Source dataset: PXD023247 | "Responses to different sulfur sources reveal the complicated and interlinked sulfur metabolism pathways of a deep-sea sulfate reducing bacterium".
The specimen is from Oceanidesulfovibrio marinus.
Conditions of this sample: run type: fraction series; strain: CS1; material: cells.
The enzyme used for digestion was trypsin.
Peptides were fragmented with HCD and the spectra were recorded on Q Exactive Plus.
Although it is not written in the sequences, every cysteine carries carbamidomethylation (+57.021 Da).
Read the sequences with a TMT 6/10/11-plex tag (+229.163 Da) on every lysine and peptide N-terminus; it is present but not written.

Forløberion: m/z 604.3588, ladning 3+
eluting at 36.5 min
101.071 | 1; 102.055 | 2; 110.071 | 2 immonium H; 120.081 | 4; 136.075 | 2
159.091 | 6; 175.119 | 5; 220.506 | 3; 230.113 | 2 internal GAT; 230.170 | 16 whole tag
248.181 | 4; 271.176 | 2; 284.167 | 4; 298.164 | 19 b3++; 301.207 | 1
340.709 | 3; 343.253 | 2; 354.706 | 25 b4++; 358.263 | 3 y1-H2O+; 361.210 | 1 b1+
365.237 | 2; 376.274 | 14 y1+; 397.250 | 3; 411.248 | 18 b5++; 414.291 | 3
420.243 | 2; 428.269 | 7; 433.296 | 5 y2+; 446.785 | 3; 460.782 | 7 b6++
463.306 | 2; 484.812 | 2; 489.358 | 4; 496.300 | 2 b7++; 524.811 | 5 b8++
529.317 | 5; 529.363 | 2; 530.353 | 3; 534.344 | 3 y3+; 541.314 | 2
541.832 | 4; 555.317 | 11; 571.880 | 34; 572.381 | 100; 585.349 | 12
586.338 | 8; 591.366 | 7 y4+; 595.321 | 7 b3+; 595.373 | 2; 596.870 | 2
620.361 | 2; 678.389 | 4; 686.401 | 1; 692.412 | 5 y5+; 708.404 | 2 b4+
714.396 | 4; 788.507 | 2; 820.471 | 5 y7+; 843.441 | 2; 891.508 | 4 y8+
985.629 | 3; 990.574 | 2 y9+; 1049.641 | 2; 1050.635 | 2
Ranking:
1. MPHLLVAGATGTGK: 0.99
Chemical formula: C75[13C]8H141N19[15N]2O21S; Precursor mass error: +0.3 ppm; Bond coverage: 12 of 13; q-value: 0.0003; Order taken from the database: P2-H3